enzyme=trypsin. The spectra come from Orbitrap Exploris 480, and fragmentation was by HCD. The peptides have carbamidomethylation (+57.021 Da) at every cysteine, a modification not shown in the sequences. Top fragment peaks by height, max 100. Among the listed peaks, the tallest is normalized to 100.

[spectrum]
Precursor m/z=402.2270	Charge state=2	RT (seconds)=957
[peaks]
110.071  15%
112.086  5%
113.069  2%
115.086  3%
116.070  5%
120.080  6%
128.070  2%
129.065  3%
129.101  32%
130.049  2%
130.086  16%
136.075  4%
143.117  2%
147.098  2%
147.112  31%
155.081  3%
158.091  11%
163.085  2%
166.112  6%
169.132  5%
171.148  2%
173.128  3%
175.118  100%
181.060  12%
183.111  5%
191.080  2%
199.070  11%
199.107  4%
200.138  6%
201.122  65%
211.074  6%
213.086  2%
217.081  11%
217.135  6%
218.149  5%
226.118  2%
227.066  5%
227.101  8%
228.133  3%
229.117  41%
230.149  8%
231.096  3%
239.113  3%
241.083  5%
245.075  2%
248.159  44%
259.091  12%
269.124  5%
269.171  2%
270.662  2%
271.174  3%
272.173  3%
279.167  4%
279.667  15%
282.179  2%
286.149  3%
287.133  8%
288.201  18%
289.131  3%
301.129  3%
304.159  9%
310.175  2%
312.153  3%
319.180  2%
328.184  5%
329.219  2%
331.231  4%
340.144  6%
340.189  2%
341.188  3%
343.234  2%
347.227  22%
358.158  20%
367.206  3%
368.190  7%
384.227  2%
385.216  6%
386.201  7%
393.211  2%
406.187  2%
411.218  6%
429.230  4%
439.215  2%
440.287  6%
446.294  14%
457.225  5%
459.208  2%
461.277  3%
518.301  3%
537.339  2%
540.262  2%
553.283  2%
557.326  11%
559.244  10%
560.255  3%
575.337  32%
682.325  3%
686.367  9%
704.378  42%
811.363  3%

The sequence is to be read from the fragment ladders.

Neutral mass 802.439 Da (precursor m/z 402.2270, 2+).

y series, C-terminal residue first, counted from water plus a proton (19.018):
y1 147.112: +128.094 = K
y2 248.159: +101.047 = T
y3 347.227: +99.068 = V
y4 446.294: +99.067 = V
y5 575.337: +129.043 = E
y6 704.378: +129.041 = E
Subtract the last y ion from the whole peptide (MH+): 99.07 = V

The b ions, taken from the N-terminus, build up from a proton (1.007):
b2 229.117: +228.110 = tentatively D + L/I, or E + V, or M + P, order unknown
b3 358.158: +129.041 = E
b4 457.225: +99.067 = V
MH+ - H2O - last b ion: 328.21 = unidentified residues

Calculated mass 802.444 Da; matched peptide VEEVVTK.

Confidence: 99%
Peaks accounted for:
129.10  y1-H2O
130.09  y1-NH3
147.11  y1
201.12  a2
229.12  b2
230.15  y2-H2O
231.10  int EE-CO
241.08  int EE-H2O
248.16  y2
259.09  int EE
279.17  y5-H2O++
310.18  int EVV-H2O
328.18  int EVV
329.22  y3-H2O
340.14  b3-H2O
347.23  y3
358.16  b3
429.23  a4
439.22  b4-H2O
446.29  y4
457.23  b4
557.33  y5-H2O
575.34  y5
686.37  y6-H2O
704.38  y6